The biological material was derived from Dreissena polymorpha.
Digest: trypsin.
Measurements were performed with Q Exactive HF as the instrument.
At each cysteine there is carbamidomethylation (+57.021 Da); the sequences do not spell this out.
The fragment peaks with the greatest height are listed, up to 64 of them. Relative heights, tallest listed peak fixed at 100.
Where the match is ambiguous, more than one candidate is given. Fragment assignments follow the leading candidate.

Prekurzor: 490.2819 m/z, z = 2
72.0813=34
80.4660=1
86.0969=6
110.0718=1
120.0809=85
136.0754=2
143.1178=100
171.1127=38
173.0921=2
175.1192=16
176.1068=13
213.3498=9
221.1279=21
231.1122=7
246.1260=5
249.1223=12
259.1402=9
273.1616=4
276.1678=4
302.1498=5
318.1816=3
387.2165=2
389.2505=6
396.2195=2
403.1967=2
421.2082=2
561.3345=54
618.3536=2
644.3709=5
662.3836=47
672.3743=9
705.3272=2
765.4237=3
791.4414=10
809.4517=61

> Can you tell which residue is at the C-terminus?
R (arginine).

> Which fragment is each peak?
imm. V = 72.0813, imm. L/I = 86.0969, imm. F = 120.0809, a2 = 143.1178, b2 = 171.1127, internal TA = 173.0921, y1 = 175.1192, internal FT-28 = 221.1279, internal FT-18 = 231.1122, internal FT = 249.1223, y2-17 = 259.1402, y2 = 276.1678, b3 = 318.1816, y3 = 389.2505, internal FTAT = 421.2082, y5 = 561.3345, y6-18 = 644.3709, y6 = 662.3836, y7-18 = 791.4414, y7 = 809.4517

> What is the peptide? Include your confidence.
1. AVFTATITR (99%)

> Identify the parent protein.
Aminopeptidase (DPMN_193970, A0A9D3Y1E4), residues 272 to 280.

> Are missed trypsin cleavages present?
Zero.